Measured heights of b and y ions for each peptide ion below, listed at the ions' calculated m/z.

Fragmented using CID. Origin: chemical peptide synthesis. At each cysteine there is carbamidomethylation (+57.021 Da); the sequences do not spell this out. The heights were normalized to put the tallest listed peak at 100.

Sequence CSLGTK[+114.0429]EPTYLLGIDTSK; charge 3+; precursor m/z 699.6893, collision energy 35
pico m/z 234.145, int. 1.0 y2
pico m/z 248.070, int. 2.0 b2
pico m/z 335.193, int. 3.0 y3
pico m/z 361.154, int. 7.0 b3
pico m/z 418.175, int. 2.0 b4
pico m/z 423.750, int. 1.0 y8++
pico m/z 445.705, int. 2.0 b7++
pico m/z 450.219, int. 10.0 y4
pico m/z 494.232, int. 1.0 b8++
pico m/z 505.282, int. 3.0 y9++
pico m/z 519.223, int. 5.0 b5
pico m/z 544.756, int. 5.0 b9++
pico m/z 563.304, int. 14.0 y5
pico m/z 604.332, int. 31.0 y11++
pico m/z 620.325, int. 100.0 y6
pico m/z 626.287, int. 13.0 b10++
pico m/z 668.853, int. 9.0 y12++
pico m/z 682.829, int. 31.0 b11++
pico m/z 733.409, int. 48.0 y7
pico m/z 739.371, int. 18.0 b12++
pico m/z 761.361, int. 7.0 b6
pico m/z 767.882, int. 10.0 b13++
pico m/z 789.922, int. 6.0 y13++
pico m/z 824.424, int. 8.0 b14++
pico m/z 840.446, int. 6.0 y14++
pico m/z 846.493, int. 22.0 y8
pico m/z 868.957, int. 10.0 y15++
pico m/z 881.938, int. 3.0 b15++
pico m/z 890.404, int. 17.0 b7
pico m/z 925.499, int. 13.0 y16++
pico m/z 932.461, int. 2.0 b16++
pico m/z 969.015, int. 1.0 y17++
pico m/z 975.977, int. 2.0 b17++
pico m/z 1009.556, int. 7.0 y9
pico m/z 1088.504, int. 2.0 b9
pico m/z 1110.604, int. 2.0 y10
pico m/z 1207.657, int. 4.0 y11
pico m/z 1251.567, int. 1.0 b10

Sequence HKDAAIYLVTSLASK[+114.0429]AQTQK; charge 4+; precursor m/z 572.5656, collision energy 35
pico m/z 212.787, int. 1.0 b6+++
pico m/z 262.135, int. 1.0 b5++
pico m/z 266.161, int. 2.0 b2
pico m/z 275.171, int. 2.0 y2
pico m/z 288.161, int. 1.0 y5++
pico m/z 304.836, int. 23.0 b8+++
pico m/z 318.677, int. 8.0 b6++
pico m/z 363.540, int. 2.0 y9+++
pico m/z 371.541, int. 2.0 b10+++
pico m/z 376.219, int. 9.0 y3
pico m/z 381.188, int. 1.0 b3
pico m/z 400.208, int. 18.0 b7++
pico m/z 409.230, int. 3.0 y6++
pico m/z 426.233, int. 2.0 y11+++
pico m/z 438.247, int. 1.0 b12+++
pico m/z 452.225, int. 7.0 b4
pico m/z 452.746, int. 5.0 y7++
pico m/z 456.751, int. 30.0 b8++
pico m/z 459.256, int. 4.0 y12+++
pico m/z 461.926, int. 3.0 b13+++
pico m/z 488.265, int. 8.0 y8++
pico m/z 490.937, int. 7.0 b14+++
pico m/z 496.951, int. 9.0 y13+++
pico m/z 504.278, int. 7.0 y4
pico m/z 506.285, int. 18.0 b9++
pico m/z 523.262, int. 11.0 b5
pico m/z 544.807, int. 23.0 y9++
pico m/z 551.305, int. 25.0 y14+++
pico m/z 556.809, int. 12.0 b10++
pico m/z 575.315, int. 1.0 y5
pico m/z 588.323, int. 9.0 y10++
pico m/z 589.000, int. 9.0 y15+++
pico m/z 595.328, int. 2.0 b16+++
pico m/z 600.325, int. 5.0 b11++
pico m/z 612.679, int. 2.0 y16+++
pico m/z 636.346, int. 21.0 b6
pico m/z 638.846, int. 33.0 y11++
pico m/z 656.867, int. 3.0 b12++
pico m/z 671.697, int. 5.0 b18+++
pico m/z 674.700, int. 3.0 y18+++
pico m/z 688.381, int. 100.0 y12++
pico m/z 692.385, int. 8.0 b13++
pico m/z 714.383, int. 4.0 b19+++
pico m/z 717.399, int. 4.0 y19+++
pico m/z 735.901, int. 15.0 b14++
pico m/z 744.923, int. 31.0 y13++
pico m/z 799.410, int. 9.0 b7
pico m/z 817.453, int. 6.0 y6
pico m/z 826.454, int. 18.0 y14++
pico m/z 856.970, int. 2.0 b15++
pico m/z 882.996, int. 4.0 y15++
pico m/z 892.489, int. 1.0 b16++
pico m/z 904.485, int. 5.0 y7
pico m/z 912.494, int. 2.0 b8
pico m/z 975.522, int. 4.0 y8

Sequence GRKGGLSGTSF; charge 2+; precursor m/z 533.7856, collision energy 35
pico m/z 166.086, int. 14.9 y1
pico m/z 214.130, int. 6.4 b2
pico m/z 253.118, int. 46.8 y2
pico m/z 285.180, int. 4.3 b6++
pico m/z 328.696, int. 8.5 b7++
pico m/z 342.225, int. 14.9 b3
pico m/z 354.166, int. 10.6 y3
pico m/z 357.206, int. 6.4 b8++
pico m/z 399.246, int. 100.0 b4
pico m/z 407.730, int. 34.0 b9++
pico m/z 411.187, int. 12.8 y4
pico m/z 451.246, int. 83.0 b10++
pico m/z 456.268, int. 8.5 b5
pico m/z 498.219, int. 17.0 y5
pico m/z 505.275, int. 6.4 y10++
pico m/z 569.352, int. 63.8 b6
pico m/z 611.304, int. 2.1 y6
pico m/z 656.384, int. 40.4 b7
pico m/z 713.405, int. 36.2 b8
pico m/z 725.346, int. 6.4 y8
pico m/z 814.453, int. 42.6 b9
pico m/z 853.441, int. 10.6 y9
pico m/z 901.485, int. 8.5 b10

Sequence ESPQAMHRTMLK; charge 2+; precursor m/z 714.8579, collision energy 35
pico m/z 260.197, int. 4.0 y2
pico m/z 314.135, int. 1.0 b3
pico m/z 391.237, int. 2.0 y3
pico m/z 442.193, int. 1.0 b4
pico m/z 492.285, int. 6.0 y4
pico m/z 494.265, int. 2.0 y8++
pico m/z 513.230, int. 3.0 b5
pico m/z 519.743, int. 4.0 b9++
pico m/z 558.294, int. 3.0 y9++
pico m/z 585.263, int. 17.0 b10++
pico m/z 606.821, int. 100.0 y10++
pico m/z 641.805, int. 43.0 b11++
pico m/z 644.271, int. 5.0 b6
pico m/z 648.386, int. 16.0 y5
pico m/z 650.337, int. 70.0 y11++
pico m/z 781.330, int. 6.0 b7
pico m/z 785.445, int. 23.0 y6
pico m/z 916.486, int. 17.0 y7
pico m/z 937.431, int. 5.0 b8
pico m/z 987.523, int. 16.0 y8
pico m/z 1038.479, int. 3.0 b9
pico m/z 1115.581, int. 2.0 y9
pico m/z 1169.519, int. 7.0 b10
pico m/z 1212.634, int. 2.0 y10
pico m/z 1282.603, int. 7.0 b11

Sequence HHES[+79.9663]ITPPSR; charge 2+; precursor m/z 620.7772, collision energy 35
pico m/z 275.125, int. 32.0 b2
pico m/z 359.204, int. 6.0 y3
pico m/z 404.168, int. 7.0 b3
pico m/z 441.679, int. 3.0 b7++
pico m/z 456.257, int. 100.0 y4
pico m/z 483.718, int. 2.0 y8++
pico m/z 490.205, int. 3.0 b8++
pico m/z 533.721, int. 2.0 b9++
pico m/z 552.248, int. 44.0 y9++
pico m/z 557.304, int. 27.0 y5
pico m/z 571.166, int. 2.0 b4
pico m/z 670.388, int. 12.0 y6
pico m/z 684.250, int. 2.0 b5
pico m/z 785.298, int. 16.0 b6
pico m/z 837.387, int. 7.0 y7
pico m/z 882.351, int. 2.0 b7
pico m/z 966.429, int. 8.0 y8
pico m/z 979.403, int. 2.0 b8
pico m/z 1103.488, int. 2.0 y9

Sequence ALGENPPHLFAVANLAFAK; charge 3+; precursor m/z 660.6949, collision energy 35
pico m/z 365.218, int. 2.0 y3
pico m/z 371.193, int. 1.0 b4
pico m/z 436.255, int. 2.0 y4
pico m/z 485.235, int. 3.0 b5
pico m/z 538.780, int. 3.0 b10++
pico m/z 574.298, int. 3.0 b11++
pico m/z 623.833, int. 4.0 b12++
pico m/z 651.372, int. 2.0 y12++
pico m/z 679.341, int. 2.0 b7
pico m/z 699.898, int. 1.0 y13++
pico m/z 734.420, int. 5.0 y7
pico m/z 748.425, int. 23.0 y14++
pico m/z 772.915, int. 2.0 b15++
pico m/z 805.446, int. 10.0 y15++
pico m/z 808.433, int. 2.0 b16++
pico m/z 833.488, int. 3.0 y8
pico m/z 869.967, int. 3.0 y16++
pico m/z 881.967, int. 1.0 b17++
pico m/z 898.478, int. 100.0 y17++
pico m/z 904.525, int. 2.0 y9
pico m/z 917.486, int. 1.0 b18++

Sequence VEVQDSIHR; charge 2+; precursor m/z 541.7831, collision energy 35
pico m/z 175.119, int. 9.0 y1
pico m/z 229.118, int. 46.0 b2
pico m/z 256.651, int. 1.0 y4++
pico m/z 312.178, int. 18.0 y2
pico m/z 314.164, int. 2.0 y5++
pico m/z 328.187, int. 17.0 b3
pico m/z 378.193, int. 5.0 y6++
pico m/z 425.262, int. 16.0 y3
pico m/z 427.728, int. 100.0 y7++
pico m/z 456.245, int. 4.0 b4
pico m/z 492.249, int. 40.0 y8++
pico m/z 512.294, int. 38.0 y4
pico m/z 571.272, int. 9.0 b5
pico m/z 627.321, int. 49.0 y5
pico m/z 658.304, int. 2.0 b6
pico m/z 755.379, int. 51.0 y6
pico m/z 771.388, int. 4.0 b7
pico m/z 854.448, int. 50.0 y7
pico m/z 908.447, int. 10.0 b8
pico m/z 983.490, int. 1.0 y8

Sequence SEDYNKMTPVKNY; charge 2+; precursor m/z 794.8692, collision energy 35
pico m/z 296.124, int. 11.0 y2
pico m/z 332.109, int. 12.0 b3
pico m/z 369.159, int. 3.0 b6++
pico m/z 424.219, int. 27.0 y3
pico m/z 426.718, int. 8.0 y7++
pico m/z 434.679, int. 6.0 b7++
pico m/z 485.203, int. 3.0 b8++
pico m/z 490.765, int. 2.0 y8++
pico m/z 495.172, int. 2.0 b4
pico m/z 523.287, int. 20.0 y4
pico m/z 533.729, int. 5.0 b9++
pico m/z 547.787, int. 4.0 y9++
pico m/z 583.263, int. 5.0 b10++
pico m/z 609.215, int. 18.0 b5
pico m/z 620.340, int. 91.0 y5
pico m/z 629.318, int. 47.0 y10++
pico m/z 647.311, int. 20.0 b11++
pico m/z 686.832, int. 81.0 y11++
pico m/z 704.332, int. 100.0 b12++
pico m/z 721.388, int. 43.0 y6
pico m/z 737.310, int. 29.0 b6
pico m/z 751.353, int. 19.0 y12++
pico m/z 852.428, int. 14.0 y7
pico m/z 868.351, int. 35.0 b7
pico m/z 969.398, int. 90.0 b8
pico m/z 980.523, int. 15.0 y8
pico m/z 1066.451, int. 7.0 b9
pico m/z 1094.566, int. 19.0 y9
pico m/z 1165.519, int. 50.0 b10
pico m/z 1257.630, int. 5.0 y10
pico m/z 1293.614, int. 35.0 b11
pico m/z 1372.657, int. 4.0 y11

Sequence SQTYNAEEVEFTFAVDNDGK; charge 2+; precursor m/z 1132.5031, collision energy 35
pico m/z 433.204, int. 9.0 y4
pico m/z 480.209, int. 1.0 b4
pico m/z 548.231, int. 41.0 y5
pico m/z 557.264, int. 2.0 y10++
pico m/z 647.299, int. 29.0 y6
pico m/z 665.289, int. 4.0 b6
pico m/z 718.337, int. 46.0 y7
pico m/z 794.332, int. 6.0 b7
pico m/z 865.405, int. 49.0 y8
pico m/z 892.902, int. 2.0 y16++
pico m/z 923.374, int. 10.0 b8
pico m/z 966.453, int. 62.0 y9
pico m/z 974.434, int. 7.0 y17++
pico m/z 1022.443, int. 26.0 b9
pico m/z 1024.958, int. 5.0 y18++
pico m/z 1088.987, int. 7.0 y19++
pico m/z 1113.521, int. 73.0 y10
pico m/z 1151.485, int. 9.0 b10
pico m/z 1242.564, int. 100.0 y11
pico m/z 1298.554, int. 19.0 b11
pico m/z 1341.632, int. 55.0 y12
pico m/z 1399.601, int. 17.0 b12
pico m/z 1470.675, int. 51.0 y13
pico m/z 1546.670, int. 14.0 b13
pico m/z 1599.717, int. 41.0 y14
pico m/z 1617.707, int. 12.0 b14
pico m/z 1670.754, int. 19.0 y15
pico m/z 1716.775, int. 30.0 b15
pico m/z 1784.797, int. 25.0 y16
pico m/z 1831.802, int. 7.0 b16
pico m/z 1945.845, int. 1.0 b17
pico m/z 1947.861, int. 7.0 y17

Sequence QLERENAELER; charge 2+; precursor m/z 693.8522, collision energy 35
pico m/z 304.162, int. 5.1 y2
pico m/z 417.246, int. 61.5 y3
pico m/z 485.733, int. 5.1 b8++
pico m/z 508.760, int. 100.0 y8++
pico m/z 527.294, int. 7.7 b4
pico m/z 546.288, int. 12.8 y4
pico m/z 573.281, int. 7.7 y9++
pico m/z 606.796, int. 5.1 b10++
pico m/z 617.325, int. 15.4 y5
pico m/z 629.823, int. 7.7 y10++
pico m/z 656.336, int. 15.4 b5
pico m/z 731.368, int. 35.9 y6
pico m/z 770.379, int. 7.7 b6
pico m/z 841.416, int. 7.7 b7
pico m/z 860.411, int. 35.9 y7
pico m/z 970.459, int. 61.5 b8
pico m/z 1083.543, int. 15.4 b9
pico m/z 1212.585, int. 51.3 b10

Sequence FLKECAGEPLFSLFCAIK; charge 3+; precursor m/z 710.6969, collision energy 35
pico m/z 260.197, int. 3.0 y2
pico m/z 261.160, int. 2.0 b2
pico m/z 331.234, int. 3.0 y3
pico m/z 468.218, int. 12.0 b8++
pico m/z 491.265, int. 12.0 y4
pico m/z 493.262, int. 8.0 y8++
pico m/z 516.745, int. 11.0 b9++
pico m/z 518.297, int. 2.0 b4
pico m/z 573.287, int. 24.0 b10++
pico m/z 598.331, int. 100.0 y10++
pico m/z 638.333, int. 36.0 y5
pico m/z 646.821, int. 15.0 b11++
pico m/z 662.852, int. 3.0 y11++
pico m/z 678.328, int. 5.0 b5
pico m/z 690.337, int. 14.0 b12++
pico m/z 691.363, int. 12.0 y12++
pico m/z 746.879, int. 18.0 b13++
pico m/z 749.365, int. 6.0 b6
pico m/z 751.417, int. 13.0 y6
pico m/z 806.387, int. 5.0 b7
pico m/z 820.413, int. 11.0 b14++
pico m/z 838.449, int. 35.0 y7
pico m/z 871.418, int. 2.0 y15++
pico m/z 900.428, int. 5.0 b15++
pico m/z 935.429, int. 56.0 b8
pico m/z 985.518, int. 30.0 y8
pico m/z 992.489, int. 35.0 b17++
pico m/z 1032.482, int. 2.0 b9
pico m/z 1098.602, int. 3.0 y9
pico m/z 1145.566, int. 4.0 b10
pico m/z 1195.654, int. 10.0 y10

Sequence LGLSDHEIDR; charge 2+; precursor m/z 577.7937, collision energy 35
pico m/z 171.113, int. 2.0 b2
pico m/z 175.119, int. 18.0 y1
pico m/z 284.197, int. 5.0 b3
pico m/z 290.146, int. 11.0 y2
pico m/z 335.169, int. 13.0 y5++
pico m/z 371.229, int. 5.0 b4
pico m/z 376.682, int. 2.0 b7++
pico m/z 392.683, int. 18.0 y6++
pico m/z 403.230, int. 20.0 y3
pico m/z 436.199, int. 47.0 y7++
pico m/z 486.256, int. 11.0 b5
pico m/z 490.738, int. 2.0 b9++
pico m/z 492.741, int. 65.0 y8++
pico m/z 521.252, int. 100.0 y9++
pico m/z 532.273, int. 32.0 y4
pico m/z 623.315, int. 11.0 b6
pico m/z 669.331, int. 59.0 y5
pico m/z 752.357, int. 17.0 b7
pico m/z 784.358, int. 36.0 y6
pico m/z 865.441, int. 20.0 b8
pico m/z 871.390, int. 53.0 y7
pico m/z 980.468, int. 50.0 b9
pico m/z 984.474, int. 7.0 y8
pico m/z 1041.496, int. 4.0 y9

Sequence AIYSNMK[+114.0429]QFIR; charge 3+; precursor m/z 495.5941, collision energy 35
pico m/z 175.119, int. 1.0 y1
pico m/z 185.128, int. 10.0 b2
pico m/z 288.203, int. 1.0 y2
pico m/z 348.192, int. 1.0 b3
pico m/z 403.238, int. 4.0 y5++
pico m/z 435.224, int. 5.0 b4
pico m/z 461.726, int. 4.0 b7++
pico m/z 468.758, int. 2.0 y6++
pico m/z 525.755, int. 5.0 b8++
pico m/z 563.330, int. 9.0 y4
pico m/z 569.295, int. 10.0 y8++
pico m/z 599.290, int. 2.0 b9++
pico m/z 650.827, int. 100.0 y9++
pico m/z 680.307, int. 1.0 b6
pico m/z 707.369, int. 2.0 y10++

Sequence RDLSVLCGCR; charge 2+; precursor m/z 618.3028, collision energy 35
pico m/z 175.119, int. 5.3 y1
pico m/z 272.135, int. 38.7 b2
pico m/z 335.150, int. 2.7 y2
pico m/z 342.706, int. 2.7 b6++
pico m/z 385.219, int. 6.7 b3
pico m/z 392.171, int. 13.3 y3
pico m/z 422.721, int. 2.7 b7++
pico m/z 426.197, int. 1.3 y7++
pico m/z 472.251, int. 10.7 b4
pico m/z 531.247, int. 1.3 b9++
pico m/z 540.252, int. 4.0 y9++
pico m/z 552.202, int. 21.3 y4
pico m/z 571.320, int. 37.3 b5
pico m/z 665.286, int. 26.7 y5
pico m/z 684.404, int. 64.0 b6
pico m/z 764.354, int. 16.0 y6
pico m/z 844.435, int. 40.0 b7
pico m/z 851.386, int. 33.3 y7
pico m/z 901.456, int. 18.7 b8
pico m/z 964.470, int. 100.0 y8
pico m/z 1061.487, int. 36.0 b9
pico m/z 1079.497, int. 57.3 y9